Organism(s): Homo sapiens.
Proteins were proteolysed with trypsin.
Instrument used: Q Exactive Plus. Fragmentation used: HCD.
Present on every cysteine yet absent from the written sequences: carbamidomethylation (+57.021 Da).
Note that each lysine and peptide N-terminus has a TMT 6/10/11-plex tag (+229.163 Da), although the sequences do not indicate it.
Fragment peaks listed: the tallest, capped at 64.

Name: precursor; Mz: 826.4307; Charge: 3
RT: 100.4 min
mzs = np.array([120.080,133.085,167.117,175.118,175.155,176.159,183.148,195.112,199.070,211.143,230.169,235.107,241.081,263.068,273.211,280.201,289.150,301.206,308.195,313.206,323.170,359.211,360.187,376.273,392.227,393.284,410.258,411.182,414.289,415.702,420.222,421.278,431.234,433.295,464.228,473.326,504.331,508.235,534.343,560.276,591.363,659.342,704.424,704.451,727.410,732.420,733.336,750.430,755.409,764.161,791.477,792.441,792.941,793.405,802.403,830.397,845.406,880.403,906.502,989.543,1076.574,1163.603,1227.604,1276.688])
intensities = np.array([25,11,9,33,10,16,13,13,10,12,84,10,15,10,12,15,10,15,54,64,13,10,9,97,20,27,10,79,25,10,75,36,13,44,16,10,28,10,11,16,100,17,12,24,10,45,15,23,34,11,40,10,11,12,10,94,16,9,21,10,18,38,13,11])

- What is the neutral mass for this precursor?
  2476.270 Da, calculated as (m/z − 1.00728) × 3.

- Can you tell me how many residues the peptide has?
  18 residues.

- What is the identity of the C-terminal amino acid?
  K = lysine.

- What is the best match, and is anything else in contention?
  #1 T(+79.97)PPPQPPLISSM(+15.99)DSISQK (0.99)

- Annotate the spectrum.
  whole tag	230.17
int PPL	308.20
int PPQ	323.17
y1	376.27
b2-H3PO4	410.26
b1	411.18
int PPPQ	420.22
int PPLI	421.28
y2	504.33
b2	508.24
y3	591.36
y4	704.45
b5-H3PO4	732.42
y5	791.48
a5	802.40
b5	830.40
y6	906.50
y7-CH4SO	989.54
y8-CH4SO	1076.57
y9-CH4SO	1163.60
y9	1227.60
y10-CH4SO	1276.69

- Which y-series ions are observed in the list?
  y1, y2, y3, y4, y5, y6 and y9.

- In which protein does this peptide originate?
  Ankyrin repeat and SAM domain-containing protein 1A (ANKS1A, Q92625), residues 318 to 335.